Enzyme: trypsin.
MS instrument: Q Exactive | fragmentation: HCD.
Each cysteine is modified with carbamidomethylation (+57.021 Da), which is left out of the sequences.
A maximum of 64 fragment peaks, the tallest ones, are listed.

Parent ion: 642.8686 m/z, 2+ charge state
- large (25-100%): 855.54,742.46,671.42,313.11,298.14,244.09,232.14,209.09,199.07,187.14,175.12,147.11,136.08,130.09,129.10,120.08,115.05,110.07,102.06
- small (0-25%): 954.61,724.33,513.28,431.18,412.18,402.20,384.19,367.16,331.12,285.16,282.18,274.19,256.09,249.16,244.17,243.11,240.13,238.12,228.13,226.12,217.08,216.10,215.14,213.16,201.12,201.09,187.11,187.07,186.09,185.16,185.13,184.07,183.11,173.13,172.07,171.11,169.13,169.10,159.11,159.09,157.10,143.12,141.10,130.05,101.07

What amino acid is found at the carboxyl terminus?
Arginine, i.e. R.

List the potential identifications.
GGESVLAGNIIVR, probability 99%

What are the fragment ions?
175.12: y1 | 274.19: y2 | 671.42: y6 | 742.46: y7 | 855.54: y8 | 954.61: y9 | 115.05: b2 | 244.09: b3 | 331.12: b4 | 313.11: b4-H2O | 412.18: b5-H2O | 216.10: a3 | 243.11: int. AGN | 285.16: int. GNI | 102.06: immonium E

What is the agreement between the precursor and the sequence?
Expected m/z 642.8672; deviation +2.3 ppm.

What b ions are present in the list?
b2, b3 and b4.

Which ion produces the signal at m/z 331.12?
The signal at m/z 331.12 corresponds to b4, namely the first 4 residues (GGES), charge 1+.

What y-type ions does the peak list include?
y1, y2, y6, y7, y8 and y9.